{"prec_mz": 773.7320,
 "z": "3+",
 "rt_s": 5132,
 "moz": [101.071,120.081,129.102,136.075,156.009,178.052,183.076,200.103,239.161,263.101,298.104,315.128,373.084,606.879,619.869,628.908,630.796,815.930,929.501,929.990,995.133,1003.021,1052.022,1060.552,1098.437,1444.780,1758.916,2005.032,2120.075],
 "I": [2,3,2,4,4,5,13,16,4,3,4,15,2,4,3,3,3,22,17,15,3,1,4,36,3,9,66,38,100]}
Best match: AQDFVQWLMNTKRNRNNIA
Probability correct: 90%
Mods: none; Molecular formula: C100H159N33O29S; Intensity explained: 87%; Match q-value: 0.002; From protein: Pro-glucagon (Gcg, P55095); Location: 71-89
Peak annotations: y12 = 1444.78, y13^2+ = 815.93, y14 = 1758.92, y15^2+ = 929.50, y16 = 2005.03, y16^2+ = 1003.02, y17 = 2120.08, y17^2+ = 1060.55, b2 = 200.10, b3 = 315.13, y17-NH3^2+ = 1052.02, b2-NH3 = 183.08, b3-NH3 = 298.10, internal-DF = 263.10, imm(Q) = 101.07, imm(F) = 120.08

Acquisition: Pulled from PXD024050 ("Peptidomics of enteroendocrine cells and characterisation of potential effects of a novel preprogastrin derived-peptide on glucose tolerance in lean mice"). The sample was obtained from Mus musculus. No protease step here; the peptides were measured undigested. The instrument used was Q Exactive.